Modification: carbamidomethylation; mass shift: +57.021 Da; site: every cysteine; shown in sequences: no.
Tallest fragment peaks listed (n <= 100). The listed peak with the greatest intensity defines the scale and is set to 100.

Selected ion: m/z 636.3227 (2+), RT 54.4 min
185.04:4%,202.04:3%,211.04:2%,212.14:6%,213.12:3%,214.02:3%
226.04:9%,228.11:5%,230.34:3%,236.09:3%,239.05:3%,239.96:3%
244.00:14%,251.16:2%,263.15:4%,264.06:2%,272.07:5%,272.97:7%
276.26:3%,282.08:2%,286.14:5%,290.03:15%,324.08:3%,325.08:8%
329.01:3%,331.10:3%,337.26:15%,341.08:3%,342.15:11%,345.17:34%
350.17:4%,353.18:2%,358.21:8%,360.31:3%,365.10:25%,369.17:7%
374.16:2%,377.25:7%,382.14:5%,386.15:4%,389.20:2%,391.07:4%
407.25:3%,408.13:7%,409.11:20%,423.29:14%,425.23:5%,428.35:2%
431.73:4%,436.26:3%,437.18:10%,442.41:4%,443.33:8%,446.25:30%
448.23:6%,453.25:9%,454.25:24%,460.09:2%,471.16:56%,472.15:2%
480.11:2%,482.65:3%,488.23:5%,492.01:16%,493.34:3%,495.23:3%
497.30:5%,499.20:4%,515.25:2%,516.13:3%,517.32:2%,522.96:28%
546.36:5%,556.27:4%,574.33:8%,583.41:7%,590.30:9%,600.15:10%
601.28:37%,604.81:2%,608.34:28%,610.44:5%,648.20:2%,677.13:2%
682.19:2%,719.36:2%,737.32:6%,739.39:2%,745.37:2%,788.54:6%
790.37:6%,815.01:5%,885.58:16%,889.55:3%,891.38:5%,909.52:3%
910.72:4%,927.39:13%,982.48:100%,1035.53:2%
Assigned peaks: {"y3 +PTK": 345.17, "y4 +T": 446.25, "y9": 885.58, "y10 +P": 982.48, "y10++": 492.01, "b2 +EC": 290.03, "b9": 927.39, "y5-H2O": 499.20, "y6-NH3": 601.28, "b2-H2O": 272.07, "b3-H2O": 369.17, "b7-H2O": 737.32}
Best match: ECPPGITATPTK
Certainty: 99%
Mods: only the fixed ones
Formula: C54H90N14O19S
Calculated monoisotopic mass: 1270.6227 Da
Precursor mass error: +6.4 ppm
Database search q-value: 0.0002
Protein match: Ubiquitin-conjugating enzyme E2, Putative (CGC20_9375, A0A3S5H5C0)
Residues: 16-27

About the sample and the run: Sample species: Leishmania donovani. Experimental condition: strain: HU3; material: promastigote cells; time: mid-logarithmic growth phase; medium: RPMI with 10% fetal bovine serum and hemin. enzyme=trypsin. The instrument in this experiment was LTQ Orbitrap Velos. Fragment m/z values are accurate only to about 0.5.